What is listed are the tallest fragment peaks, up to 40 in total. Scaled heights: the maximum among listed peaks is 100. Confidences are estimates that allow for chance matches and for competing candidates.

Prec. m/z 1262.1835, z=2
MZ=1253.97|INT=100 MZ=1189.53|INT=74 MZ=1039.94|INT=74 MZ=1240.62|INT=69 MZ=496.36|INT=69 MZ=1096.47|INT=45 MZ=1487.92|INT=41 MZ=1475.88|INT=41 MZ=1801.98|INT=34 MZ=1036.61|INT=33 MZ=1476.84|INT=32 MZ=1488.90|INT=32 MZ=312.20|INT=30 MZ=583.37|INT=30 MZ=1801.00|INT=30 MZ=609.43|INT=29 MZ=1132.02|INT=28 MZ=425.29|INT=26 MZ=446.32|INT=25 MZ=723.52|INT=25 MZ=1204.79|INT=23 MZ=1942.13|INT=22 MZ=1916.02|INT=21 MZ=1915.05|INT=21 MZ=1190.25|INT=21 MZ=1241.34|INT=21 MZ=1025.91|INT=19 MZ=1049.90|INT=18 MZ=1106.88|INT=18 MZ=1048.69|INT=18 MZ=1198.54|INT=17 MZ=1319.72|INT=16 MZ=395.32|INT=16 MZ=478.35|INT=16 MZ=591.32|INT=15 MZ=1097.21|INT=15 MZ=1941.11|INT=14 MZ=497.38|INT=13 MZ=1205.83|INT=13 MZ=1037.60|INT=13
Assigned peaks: 446.32 is y4 | 583.37 is y5 +H | 1036.61 is y9 | 1319.72 is y12 +PGE | 1475.88 is y13 +R | 1801.00 is y16 +PID | 1915.05 is y17 +N | 1106.88 is y20^2+ +LAI | 312.20 is b3 +TPI | 425.29 is b4 +L | 496.36 is b5 +A | 609.43 is b6 +I | 723.52 is b7 +N | 1048.69 is b10 +PID | 1204.79 is b11 +R | 1487.92 is b14 +PGE | 1941.11 is b18 | 1039.94 is b19^2+ +H | 1096.47 is b20^2+ +I | 1132.02 is b21^2+ +A | 1189.53 is b22^2+ +D | 478.35 is b5-18 | 591.32 is b6-18 | 497.38 is b5 isotope | 1037.60 is y9 isotope | 1205.83 is b11 isotope | 1476.84 is y13 isotope | 1488.90 is b14 isotope | 1801.98 is y16 isotope | 1916.02 is y17 isotope
Assignment: TPILAINPIDRPGEPENLHIADK
Confidence: confident, 99%
Could also be: nothing close
Modified residues: none
Calculated monoisotopic mass: 2522.3493 Da
Mass error: +1.3 ppm
Cleavages seen: 13 of 22
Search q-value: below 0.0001
Source protein: Titin (TTN, Q8WZ42)
Position in protein: 19017-19039
Protein's organism: Homo sapiens

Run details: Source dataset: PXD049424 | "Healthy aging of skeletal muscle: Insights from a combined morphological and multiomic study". Derived from Homo sapiens. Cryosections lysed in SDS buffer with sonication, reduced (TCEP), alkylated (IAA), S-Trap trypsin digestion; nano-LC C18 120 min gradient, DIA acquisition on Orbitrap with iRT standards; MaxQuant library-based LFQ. Conditions of this sample: material: skeletal muscle biopsy; clinical group: healthy (no neuromuscular disorder); extract: whole tissue protein lysate, tryptic digest. Digest: trypsin. Precursors were fragmented using HCD; instrument: Orbitrap Fusion Lumos. MS2 resolution: low (0.5 m/z tolerance).